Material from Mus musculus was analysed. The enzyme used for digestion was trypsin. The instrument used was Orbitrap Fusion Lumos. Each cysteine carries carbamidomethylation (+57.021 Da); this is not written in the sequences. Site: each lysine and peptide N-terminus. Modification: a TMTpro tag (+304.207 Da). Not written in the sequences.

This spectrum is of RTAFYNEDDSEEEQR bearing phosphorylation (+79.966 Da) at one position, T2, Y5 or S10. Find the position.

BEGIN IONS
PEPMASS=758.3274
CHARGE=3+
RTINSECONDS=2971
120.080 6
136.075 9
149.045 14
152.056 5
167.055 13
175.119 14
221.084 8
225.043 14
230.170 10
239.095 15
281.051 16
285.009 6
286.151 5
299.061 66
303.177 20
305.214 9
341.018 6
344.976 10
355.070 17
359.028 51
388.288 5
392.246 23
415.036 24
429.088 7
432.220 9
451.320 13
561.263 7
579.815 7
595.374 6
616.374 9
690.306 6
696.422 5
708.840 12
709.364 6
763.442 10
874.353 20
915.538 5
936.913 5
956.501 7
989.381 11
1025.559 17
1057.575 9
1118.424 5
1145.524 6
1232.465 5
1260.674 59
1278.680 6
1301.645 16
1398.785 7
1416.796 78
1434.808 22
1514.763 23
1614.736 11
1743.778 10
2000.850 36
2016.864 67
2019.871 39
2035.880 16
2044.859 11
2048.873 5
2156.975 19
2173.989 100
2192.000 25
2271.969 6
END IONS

Position of the modification: S10. Written out: RTAFYNEDDS(+79.97)EEEQR. Agreement with b9^2+ at 708.840, b6 at 1057.575 and b8 at 1301.645 is found for S10 but not for Y5. Placement on S10 fits b9^2+ at 708.840, b6 at 1057.575 and b8 at 1301.645; placement on T2 does not.

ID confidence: 0.99
Peak assignments: 175.119 (y1), 303.177 (y2), 432.220 (y3), 561.263 (y4), 690.306 (y5), 1057.575 (b6), 1301.645 (b8), 708.840 (b9^2+), 286.151 (y2-NH3), 874.353 (y7-H3PO4), 989.381 (y8-H3PO4), 1118.424 (y9-H3PO4), 1232.465 (y10-H3PO4), 616.374 (b3-NH3), 763.442 (b4-NH3), 1614.736 (b11-H3PO4), 1743.778 (b12-H3PO4), 936.913 (b13-H3PO4^2+), 120.080 (immonium F), 136.075 (immonium Y), 305.214 (whole tag)